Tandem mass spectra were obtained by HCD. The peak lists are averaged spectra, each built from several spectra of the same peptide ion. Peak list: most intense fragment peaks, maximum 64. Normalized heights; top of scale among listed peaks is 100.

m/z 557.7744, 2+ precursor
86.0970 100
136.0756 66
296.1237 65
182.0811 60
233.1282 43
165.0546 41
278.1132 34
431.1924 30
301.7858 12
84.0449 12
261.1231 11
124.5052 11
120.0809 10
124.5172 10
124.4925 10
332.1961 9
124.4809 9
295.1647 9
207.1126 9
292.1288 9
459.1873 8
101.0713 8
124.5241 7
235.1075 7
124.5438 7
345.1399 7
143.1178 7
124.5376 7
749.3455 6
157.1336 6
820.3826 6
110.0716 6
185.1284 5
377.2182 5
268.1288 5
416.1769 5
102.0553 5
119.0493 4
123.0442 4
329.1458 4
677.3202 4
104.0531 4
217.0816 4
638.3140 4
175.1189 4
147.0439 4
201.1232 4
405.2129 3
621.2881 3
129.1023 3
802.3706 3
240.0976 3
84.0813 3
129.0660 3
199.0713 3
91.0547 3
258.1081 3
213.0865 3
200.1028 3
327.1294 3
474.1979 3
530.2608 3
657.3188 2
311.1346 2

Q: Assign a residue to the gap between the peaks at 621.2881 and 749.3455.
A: Gap 128.0574: glutamine (Q), residue mass 128.0586.

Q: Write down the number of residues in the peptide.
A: Residue count: 10.

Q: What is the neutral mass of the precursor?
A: Take the m/z, subtract 1.00728, multiply what remains by 2, and you get 1113.534 Da.

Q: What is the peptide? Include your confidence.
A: YAGLSEQALY
Confidence: secure, 99%

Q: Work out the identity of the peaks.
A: 86.0970 [immonium L/I]; 136.0756 [immonium Y]; 182.0811 [y_1+]; 84.0449 [immonium E-H2O]; 295.1647 [y_2+]; 207.1126 [a_2+]; 292.1288 [b_3+]; 101.0713 [immonium Q]; 235.1075 [b_2+]; 345.1399 [int. SEQ]; 749.3455 [b_7+]; 820.3826 [b_8+]; 377.2182 [a_4+]; 416.1769 [int. SEQA]; 102.0553 [immonium E]; 329.1458 [int. EQA]; 405.2129 [b_4+]; 621.2881 [b_6+]; 802.3706 [b_8-H2O+]; 327.1294 [int. SEQ-H2O]; 311.1346 [int. EQA-H2O]